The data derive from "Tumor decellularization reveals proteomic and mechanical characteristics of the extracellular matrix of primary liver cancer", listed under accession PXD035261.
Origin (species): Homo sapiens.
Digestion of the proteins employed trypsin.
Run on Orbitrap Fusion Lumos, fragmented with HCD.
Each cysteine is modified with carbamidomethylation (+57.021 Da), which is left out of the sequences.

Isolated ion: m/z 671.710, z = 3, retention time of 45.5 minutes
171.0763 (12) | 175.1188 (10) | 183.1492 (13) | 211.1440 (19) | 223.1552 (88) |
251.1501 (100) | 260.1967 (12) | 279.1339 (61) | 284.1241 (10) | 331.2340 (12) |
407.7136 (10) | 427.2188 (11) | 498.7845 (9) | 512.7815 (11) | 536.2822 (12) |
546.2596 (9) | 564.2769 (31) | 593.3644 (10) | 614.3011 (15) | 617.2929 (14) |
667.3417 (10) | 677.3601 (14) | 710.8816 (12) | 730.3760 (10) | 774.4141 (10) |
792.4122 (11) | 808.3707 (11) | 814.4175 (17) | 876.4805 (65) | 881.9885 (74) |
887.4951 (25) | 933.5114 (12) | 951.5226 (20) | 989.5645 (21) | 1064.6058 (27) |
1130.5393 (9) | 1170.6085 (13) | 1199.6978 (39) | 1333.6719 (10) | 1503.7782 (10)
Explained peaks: 251.1501 = b2, 223.1552 = a2, 881.9885 = y16^2, 876.4805 = y8, 1199.6978 = y11, 564.2769 = int PTLDH, 989.5645 = y9, 211.1440 = int LP, 814.4175 = b7, 617.2929 = int PADYVA, 677.3601 = b6, 183.1492 = int LP-CO, 710.8816 = b13^2, 260.1967 = y2, 331.2340 = y3, 512.7815 = b9^2, 427.2188 = int PTLD, 792.4122 = b14^2, 407.7136 = b7^2, 284.1241 = int PAD, 593.3644 = y5
Matches:
1) HLPTLDHPIIPADYVAIK (confidence 0.95)
PTMs: none
Formula: C95H149N23O25
Theoretical neutral mass: 2012.1095 Da
Matched intensity: 67%
Bond coverage: 9 of 17
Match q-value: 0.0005
From protein: Carbamoyl-phosphate synthase [ammonia], mitochondrial (CPS1, P31327)
Location: 1292-1309
Organism: Homo sapiens
Precursor neutral mass: 2012.108 Da
Order not fixed by the main ion series: H1-L2, P3-D6, P8-I9, P11-D13, I17-K18